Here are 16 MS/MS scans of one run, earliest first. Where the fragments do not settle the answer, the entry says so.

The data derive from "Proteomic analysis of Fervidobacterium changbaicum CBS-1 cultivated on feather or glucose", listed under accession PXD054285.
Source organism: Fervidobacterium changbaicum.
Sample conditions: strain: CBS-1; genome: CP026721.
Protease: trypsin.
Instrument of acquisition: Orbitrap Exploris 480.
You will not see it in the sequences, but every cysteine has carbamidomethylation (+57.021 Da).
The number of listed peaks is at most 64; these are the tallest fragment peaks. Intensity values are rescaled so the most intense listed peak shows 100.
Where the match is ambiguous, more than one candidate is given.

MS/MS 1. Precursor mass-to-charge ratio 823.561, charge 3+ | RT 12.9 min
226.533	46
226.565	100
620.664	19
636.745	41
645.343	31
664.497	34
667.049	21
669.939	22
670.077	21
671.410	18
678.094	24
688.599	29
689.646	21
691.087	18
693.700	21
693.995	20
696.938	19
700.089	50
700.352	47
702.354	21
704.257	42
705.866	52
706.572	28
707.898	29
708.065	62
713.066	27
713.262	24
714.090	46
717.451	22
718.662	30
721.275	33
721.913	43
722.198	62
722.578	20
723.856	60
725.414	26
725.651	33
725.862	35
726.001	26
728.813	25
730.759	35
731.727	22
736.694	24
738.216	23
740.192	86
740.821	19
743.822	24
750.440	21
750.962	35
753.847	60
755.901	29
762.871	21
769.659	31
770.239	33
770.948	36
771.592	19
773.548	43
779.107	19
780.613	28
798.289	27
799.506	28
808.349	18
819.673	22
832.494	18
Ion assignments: none made
Shortlist: no confident match

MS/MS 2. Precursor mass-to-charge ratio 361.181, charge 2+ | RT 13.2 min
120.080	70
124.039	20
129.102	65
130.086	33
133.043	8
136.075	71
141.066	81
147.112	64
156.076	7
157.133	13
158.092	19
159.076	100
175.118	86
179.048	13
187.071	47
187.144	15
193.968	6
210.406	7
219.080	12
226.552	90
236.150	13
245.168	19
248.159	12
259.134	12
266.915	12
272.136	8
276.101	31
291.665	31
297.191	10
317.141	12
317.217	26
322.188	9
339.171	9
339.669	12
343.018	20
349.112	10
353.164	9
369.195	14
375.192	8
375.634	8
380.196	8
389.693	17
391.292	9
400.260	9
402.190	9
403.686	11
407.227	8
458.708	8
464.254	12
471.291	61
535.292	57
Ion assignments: 147.112 y_1 +K, 317.217 y_3 +GI, 464.254 y_4 +M(ox), 535.292 y_5 +A, 187.071 b_2 +GE, 129.102 y_1-18, 130.086 y_1-17, 471.291 y_5-64, 159.076 a_2, 276.101 int AM(ox)G
Shortlist:
#1 GEAM(ox)GIK, 75%

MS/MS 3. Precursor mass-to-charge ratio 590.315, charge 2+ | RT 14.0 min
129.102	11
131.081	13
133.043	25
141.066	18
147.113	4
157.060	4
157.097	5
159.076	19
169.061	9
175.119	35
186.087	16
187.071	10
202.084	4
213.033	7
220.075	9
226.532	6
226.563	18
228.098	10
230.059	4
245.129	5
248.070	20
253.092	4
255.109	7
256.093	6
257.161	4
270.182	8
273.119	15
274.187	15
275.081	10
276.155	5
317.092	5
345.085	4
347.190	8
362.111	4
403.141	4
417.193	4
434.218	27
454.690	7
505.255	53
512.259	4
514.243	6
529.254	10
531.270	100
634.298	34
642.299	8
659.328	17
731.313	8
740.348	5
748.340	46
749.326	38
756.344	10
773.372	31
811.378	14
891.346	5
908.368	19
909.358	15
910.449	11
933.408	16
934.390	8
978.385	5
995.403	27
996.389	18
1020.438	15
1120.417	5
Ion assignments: 147.113 y_1 +K, 512.259 y_5, 740.348 y_7 +NN, 811.378 y_8 +A, 910.449 y_9 +V, 157.097 b_2 +GV, 270.182 b_3 +I, 129.102 a_2
Shortlist:
#1 GVIVANNHGNGK, 80%

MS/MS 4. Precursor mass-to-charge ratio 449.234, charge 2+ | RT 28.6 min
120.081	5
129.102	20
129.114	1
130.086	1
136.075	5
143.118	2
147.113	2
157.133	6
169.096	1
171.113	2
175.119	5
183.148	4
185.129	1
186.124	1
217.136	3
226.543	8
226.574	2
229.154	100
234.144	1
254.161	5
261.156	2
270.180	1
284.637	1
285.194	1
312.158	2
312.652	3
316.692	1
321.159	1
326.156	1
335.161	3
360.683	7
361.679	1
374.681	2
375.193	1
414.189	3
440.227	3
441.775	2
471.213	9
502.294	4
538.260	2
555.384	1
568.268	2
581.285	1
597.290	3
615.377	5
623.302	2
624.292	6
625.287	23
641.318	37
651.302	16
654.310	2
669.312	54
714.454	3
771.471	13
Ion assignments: none made
Shortlist: unassigned

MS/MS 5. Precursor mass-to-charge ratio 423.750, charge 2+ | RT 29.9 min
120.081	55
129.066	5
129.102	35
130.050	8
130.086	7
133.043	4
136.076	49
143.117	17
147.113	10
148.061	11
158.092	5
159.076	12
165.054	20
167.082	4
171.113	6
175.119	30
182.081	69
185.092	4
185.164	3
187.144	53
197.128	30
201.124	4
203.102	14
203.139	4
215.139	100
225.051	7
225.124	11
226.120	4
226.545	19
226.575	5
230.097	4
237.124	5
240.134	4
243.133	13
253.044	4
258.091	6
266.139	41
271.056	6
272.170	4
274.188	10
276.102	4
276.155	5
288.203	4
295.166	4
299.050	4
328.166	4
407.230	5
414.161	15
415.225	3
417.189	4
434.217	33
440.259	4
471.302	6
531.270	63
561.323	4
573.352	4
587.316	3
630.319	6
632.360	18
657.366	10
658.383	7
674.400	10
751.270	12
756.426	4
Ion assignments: none made
Shortlist: no peptide assigned

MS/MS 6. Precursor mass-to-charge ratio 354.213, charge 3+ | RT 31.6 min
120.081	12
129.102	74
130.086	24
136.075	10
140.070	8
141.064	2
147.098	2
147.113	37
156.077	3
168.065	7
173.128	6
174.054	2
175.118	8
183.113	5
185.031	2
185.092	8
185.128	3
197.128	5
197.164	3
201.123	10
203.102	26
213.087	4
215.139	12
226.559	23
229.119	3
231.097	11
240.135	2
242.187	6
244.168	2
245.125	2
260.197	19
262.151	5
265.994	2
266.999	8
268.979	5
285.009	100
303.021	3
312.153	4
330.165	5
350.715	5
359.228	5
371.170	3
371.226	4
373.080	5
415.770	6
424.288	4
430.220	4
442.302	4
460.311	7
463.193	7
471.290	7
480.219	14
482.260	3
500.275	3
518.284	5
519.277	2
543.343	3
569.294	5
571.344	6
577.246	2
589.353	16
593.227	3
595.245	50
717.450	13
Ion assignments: 147.113 y_1 +K, 460.311 y_4 +LIS, 589.353 y_5 +E, 717.450 y_6 +K, 359.228 y_6^2+, 415.770 y_7^2+ +I, 231.097 b_2 +TE, 129.102 y_1-18, 130.086 y_1-17, 442.302 y_4-18, 571.344 y_5-18, 350.715 y_6-17^2+, 471.290 y_8-18^2+, 213.087 b_2-18, 203.102 a_2, 371.226 int EIK
Shortlist:
#1 TEIKELISK, 65%
#2 TEIKELSIK, 30%
Two adjacent residues could be the other way round.

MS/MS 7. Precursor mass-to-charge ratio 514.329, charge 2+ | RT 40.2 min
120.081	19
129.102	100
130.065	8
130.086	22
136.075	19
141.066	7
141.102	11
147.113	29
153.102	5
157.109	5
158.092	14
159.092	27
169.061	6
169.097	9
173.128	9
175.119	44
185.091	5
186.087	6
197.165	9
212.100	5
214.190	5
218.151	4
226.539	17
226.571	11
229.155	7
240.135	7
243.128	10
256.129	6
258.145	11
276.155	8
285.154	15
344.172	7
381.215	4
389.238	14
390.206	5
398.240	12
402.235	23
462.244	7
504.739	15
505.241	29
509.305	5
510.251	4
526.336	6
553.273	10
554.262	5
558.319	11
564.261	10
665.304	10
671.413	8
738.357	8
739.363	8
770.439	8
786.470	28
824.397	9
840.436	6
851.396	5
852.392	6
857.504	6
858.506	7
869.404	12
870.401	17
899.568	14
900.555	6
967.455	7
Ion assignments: 147.113 y_1 +K, 276.155 y_2 +E, 786.470 y_7, 899.568 y_8 +L, 129.102 y_1-18, 130.086 y_1-17, 258.145 y_2-18, 214.190 a_2
Shortlist:
#1 KLLLVNAEK, 75%
Apparently also in the isolation window: RMFETWR, 2+, precursor 513.25. Ions: 175.119 y_1, 462.244 y_3, 564.261 b_4, 665.304 b_5, 738.357 y_5, 869.404 y_6

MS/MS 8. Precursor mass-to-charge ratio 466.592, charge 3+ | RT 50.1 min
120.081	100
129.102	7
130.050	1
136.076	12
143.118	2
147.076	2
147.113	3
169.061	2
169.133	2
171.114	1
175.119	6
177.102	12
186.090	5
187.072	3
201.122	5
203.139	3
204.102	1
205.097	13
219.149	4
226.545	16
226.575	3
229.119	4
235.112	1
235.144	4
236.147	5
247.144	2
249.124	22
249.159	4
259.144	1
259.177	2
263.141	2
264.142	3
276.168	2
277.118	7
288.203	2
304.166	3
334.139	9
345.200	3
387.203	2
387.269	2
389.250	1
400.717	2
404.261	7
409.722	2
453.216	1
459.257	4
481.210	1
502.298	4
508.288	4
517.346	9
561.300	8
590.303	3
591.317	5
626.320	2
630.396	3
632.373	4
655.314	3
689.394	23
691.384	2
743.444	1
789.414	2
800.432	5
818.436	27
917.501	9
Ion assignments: none made
Shortlist: no peptide assigned

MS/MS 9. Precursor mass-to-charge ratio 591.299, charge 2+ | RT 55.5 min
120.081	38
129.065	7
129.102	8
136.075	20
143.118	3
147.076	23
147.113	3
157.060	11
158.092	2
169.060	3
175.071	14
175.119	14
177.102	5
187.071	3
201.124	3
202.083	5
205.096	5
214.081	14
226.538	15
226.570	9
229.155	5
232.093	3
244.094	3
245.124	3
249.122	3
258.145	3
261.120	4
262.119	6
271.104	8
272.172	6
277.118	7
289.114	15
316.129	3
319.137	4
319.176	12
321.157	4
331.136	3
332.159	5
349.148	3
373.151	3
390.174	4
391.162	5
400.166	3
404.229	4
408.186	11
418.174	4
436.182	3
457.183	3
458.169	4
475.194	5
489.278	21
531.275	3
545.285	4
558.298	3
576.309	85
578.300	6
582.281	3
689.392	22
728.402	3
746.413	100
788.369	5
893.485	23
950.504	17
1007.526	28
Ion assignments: none made
Shortlist: unassigned

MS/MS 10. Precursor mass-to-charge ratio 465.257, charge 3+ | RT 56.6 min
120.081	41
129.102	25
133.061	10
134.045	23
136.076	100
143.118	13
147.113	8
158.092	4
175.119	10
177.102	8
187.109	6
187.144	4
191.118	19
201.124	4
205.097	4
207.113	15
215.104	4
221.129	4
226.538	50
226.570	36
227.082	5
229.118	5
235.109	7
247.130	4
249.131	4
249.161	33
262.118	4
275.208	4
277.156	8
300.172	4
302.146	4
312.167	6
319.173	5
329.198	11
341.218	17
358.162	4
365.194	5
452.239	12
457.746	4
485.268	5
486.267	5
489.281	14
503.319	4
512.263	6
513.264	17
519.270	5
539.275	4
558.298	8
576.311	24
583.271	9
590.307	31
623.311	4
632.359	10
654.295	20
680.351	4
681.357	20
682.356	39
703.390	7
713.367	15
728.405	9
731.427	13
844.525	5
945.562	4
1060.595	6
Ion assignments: 147.113 y_1 +K, 275.208 y_2 +K, 503.319 y_4 +EV, 632.359 y_5 +E, 731.427 y_6 +V, 844.525 y_7 +I, 945.562 y_8 +T, 1060.595 y_9 +D, 235.109 b_2 +YA, 129.102 y_1-18, 207.113 a_2, 358.162 int VEE, 136.076 imm. Y
Shortlist:
#1 YAVDTIVEEVKK, 99%
PTMs: none
Theoretical neutral mass: 1392.7500 Da
Matched intensity: 25%
Cleavages seen: 9 of 11

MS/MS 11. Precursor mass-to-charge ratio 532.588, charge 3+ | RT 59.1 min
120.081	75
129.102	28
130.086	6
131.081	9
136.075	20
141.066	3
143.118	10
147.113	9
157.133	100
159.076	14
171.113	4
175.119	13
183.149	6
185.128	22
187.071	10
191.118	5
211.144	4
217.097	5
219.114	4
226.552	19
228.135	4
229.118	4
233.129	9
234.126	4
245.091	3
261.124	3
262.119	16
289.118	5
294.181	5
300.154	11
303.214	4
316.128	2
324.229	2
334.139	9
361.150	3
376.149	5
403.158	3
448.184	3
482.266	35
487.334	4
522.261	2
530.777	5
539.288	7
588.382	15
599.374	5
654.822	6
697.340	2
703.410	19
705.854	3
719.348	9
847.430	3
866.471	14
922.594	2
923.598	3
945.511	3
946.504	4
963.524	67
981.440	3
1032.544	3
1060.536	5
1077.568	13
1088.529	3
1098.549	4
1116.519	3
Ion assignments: 147.113 y_1 +K, 294.181 y_2 +F, 654.822 y_10^2+, 719.348 y_11^2+ +E, 159.076 b_2 +GT, 129.102 y_1-18, 130.086 y_1-17, 141.066 b_2-18, 131.081 a_2, 120.081 imm. F, 136.075 imm. Y
Shortlist:
#1 GTEFRGTEFNYFK, 70%
Apparently also in the isolation window: AIDAFNPYDTAIKR, 3+, precursor 532.28. Ions: 175.119 y_1, 185.128 b_2, 300.154 b_3, 303.214 y_2, 487.334 y_4, 588.382 y_5, 703.410 y_6, 866.471 y_7, 963.524 y_8, 1077.568 y_9

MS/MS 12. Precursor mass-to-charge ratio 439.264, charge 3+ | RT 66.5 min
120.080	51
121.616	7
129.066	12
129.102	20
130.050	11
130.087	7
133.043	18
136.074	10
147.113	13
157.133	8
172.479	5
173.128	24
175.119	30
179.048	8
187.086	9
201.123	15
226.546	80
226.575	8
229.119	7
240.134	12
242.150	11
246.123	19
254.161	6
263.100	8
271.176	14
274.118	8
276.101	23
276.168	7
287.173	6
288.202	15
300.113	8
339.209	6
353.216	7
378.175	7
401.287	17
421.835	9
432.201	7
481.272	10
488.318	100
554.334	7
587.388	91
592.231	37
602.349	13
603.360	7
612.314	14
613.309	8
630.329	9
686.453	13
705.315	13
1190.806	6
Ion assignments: 175.119 y_1 +R, 288.202 y_2 +L, 401.287 y_3 +I, 488.318 y_4 +S, 587.388 y_5 +V, 686.453 y_6 +V, 630.329 b_5, 271.176 y_2-17, 240.134 b_2-18, 353.216 b_3-18, 481.272 b_4-18, 612.314 b_5-18, 613.309 b_5-17
Shortlist:
#1 EKIQMVVSILR, 99%
PTMs: none
Theoretical neutral mass: 1314.7693 Da
Matched intensity: 39%
Cleavages seen: 6 of 10

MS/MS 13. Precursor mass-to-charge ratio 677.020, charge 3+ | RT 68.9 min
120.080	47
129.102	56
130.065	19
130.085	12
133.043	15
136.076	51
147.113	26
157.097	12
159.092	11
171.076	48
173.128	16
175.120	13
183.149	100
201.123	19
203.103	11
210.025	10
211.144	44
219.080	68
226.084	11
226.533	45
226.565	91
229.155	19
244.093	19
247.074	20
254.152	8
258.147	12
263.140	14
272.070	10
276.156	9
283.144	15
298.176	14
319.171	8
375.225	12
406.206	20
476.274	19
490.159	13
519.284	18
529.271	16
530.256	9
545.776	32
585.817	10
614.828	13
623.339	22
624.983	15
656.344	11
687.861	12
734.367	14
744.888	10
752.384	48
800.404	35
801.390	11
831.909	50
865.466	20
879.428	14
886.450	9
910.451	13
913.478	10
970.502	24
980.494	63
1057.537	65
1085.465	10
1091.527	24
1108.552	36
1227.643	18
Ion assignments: none made
Shortlist: none found
Part of the spectrum fits: DMQDIEFTVEK, 2+, precursor 677.81. Ions: 147.113 y_1, 247.074 b_2, 276.156 y_2, 375.225 y_3, 476.274 y_4, 490.159 b_4, 623.339 y_5, 752.384 y_6, 865.466 y_7, 980.494 y_8, 1108.552 y_9

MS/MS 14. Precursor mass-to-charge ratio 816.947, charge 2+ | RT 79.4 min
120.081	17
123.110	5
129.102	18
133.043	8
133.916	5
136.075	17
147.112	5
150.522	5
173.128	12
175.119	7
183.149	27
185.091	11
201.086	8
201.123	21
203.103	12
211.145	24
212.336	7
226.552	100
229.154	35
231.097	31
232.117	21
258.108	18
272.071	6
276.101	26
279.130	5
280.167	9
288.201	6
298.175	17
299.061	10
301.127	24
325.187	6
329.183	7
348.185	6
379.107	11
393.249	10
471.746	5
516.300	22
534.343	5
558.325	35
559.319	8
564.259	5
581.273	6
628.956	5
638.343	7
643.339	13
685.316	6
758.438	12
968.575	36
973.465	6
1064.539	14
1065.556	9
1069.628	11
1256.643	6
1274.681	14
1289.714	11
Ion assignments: 147.112 y_1 +K, 348.185 y_3 +NS, 558.325 y_5 +PI, 758.438 y_7 +SL, 968.575 y_9 +PI, 1069.628 y_10 +T, 1289.714 y_12 +GY, 231.097 b_2 +TE, 564.259 b_5 +IGY, 129.102 y_1-18, 203.103 a_2, 280.167 int PIS-18, 298.175 int PIS, 325.187 int PIN, 136.075 imm. Y
Shortlist:
#1 TEIGYTPISLPINSK, 98%
PTMs: none
Theoretical neutral mass: 1631.8770 Da
Matched intensity: 29%
Cleavages seen: 8 of 14

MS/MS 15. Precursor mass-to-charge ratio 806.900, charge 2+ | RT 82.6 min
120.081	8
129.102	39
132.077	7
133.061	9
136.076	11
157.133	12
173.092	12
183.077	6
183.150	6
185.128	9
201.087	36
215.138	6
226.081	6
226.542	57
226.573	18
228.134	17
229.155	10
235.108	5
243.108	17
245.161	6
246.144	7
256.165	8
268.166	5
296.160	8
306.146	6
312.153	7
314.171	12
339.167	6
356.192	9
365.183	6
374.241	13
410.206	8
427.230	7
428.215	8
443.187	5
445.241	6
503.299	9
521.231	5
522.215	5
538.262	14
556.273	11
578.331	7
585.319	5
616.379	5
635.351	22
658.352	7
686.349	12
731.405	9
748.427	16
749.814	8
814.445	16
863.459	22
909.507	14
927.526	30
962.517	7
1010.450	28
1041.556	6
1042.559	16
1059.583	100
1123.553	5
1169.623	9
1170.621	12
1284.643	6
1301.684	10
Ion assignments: 1010.450 y_8, 185.128 b_2 +AI, 256.165 b_3 +A, 863.459 b_8, 129.102 y_1-18, 157.133 a_2, 136.076 imm. Y
Shortlist:
#1 AIAYAIPYDDMLEK, 60%

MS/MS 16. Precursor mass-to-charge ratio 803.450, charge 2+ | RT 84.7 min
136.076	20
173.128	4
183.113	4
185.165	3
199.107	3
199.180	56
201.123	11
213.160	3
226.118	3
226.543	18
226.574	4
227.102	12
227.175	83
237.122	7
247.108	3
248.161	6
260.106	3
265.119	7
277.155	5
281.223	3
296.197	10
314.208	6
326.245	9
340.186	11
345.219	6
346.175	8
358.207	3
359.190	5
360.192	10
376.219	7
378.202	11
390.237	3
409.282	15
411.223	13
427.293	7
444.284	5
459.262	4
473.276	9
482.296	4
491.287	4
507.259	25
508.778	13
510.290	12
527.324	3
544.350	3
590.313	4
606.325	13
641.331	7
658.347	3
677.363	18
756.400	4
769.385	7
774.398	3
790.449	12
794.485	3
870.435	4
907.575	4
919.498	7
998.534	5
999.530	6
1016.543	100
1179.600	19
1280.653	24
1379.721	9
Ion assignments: 248.161 y_2 +TK, 376.219 y_3 +Q, 507.259 y_4 +M, 606.325 y_5 +V, 677.363 y_6 +A, 790.449 y_7 +I, 919.498 y_8 +E, 1016.543 y_9 +P, 508.778 y_9^2+, 1179.600 y_10 +Y, 590.313 y_10^2+, 1280.653 y_11 +T, 1379.721 y_12 +V, 227.175 b_2 +LL, 326.245 b_3 +V, 427.293 b_4 +T, 358.207 y_3-18, 359.190 y_3-17, 998.534 y_9-18, 999.530 y_9-17, 409.282 b_4-18, 199.180 a_2, 173.128 int VT-28, 183.113 int VT-18, 185.165 int LV-28, 199.107 int PE-28, 201.123 int VT, 213.160 int LV, 227.102 int PE, 237.122 int TY-28, 247.108 int TY-18, 260.106 int MQ, 265.119 int TY, 296.197 int LVT-18, 314.208 int LVT, 340.186 int PEI, 411.223 int PEIA, 510.290 int PEIAV, 641.331 int PEIAVM, 136.076 imm. Y
Shortlist:
#1 LLVTYPEIAVMQTK, 99%
PTMs: none
Theoretical neutral mass: 1604.8848 Da
Matched intensity: 82%
Cleavages seen: 11 of 13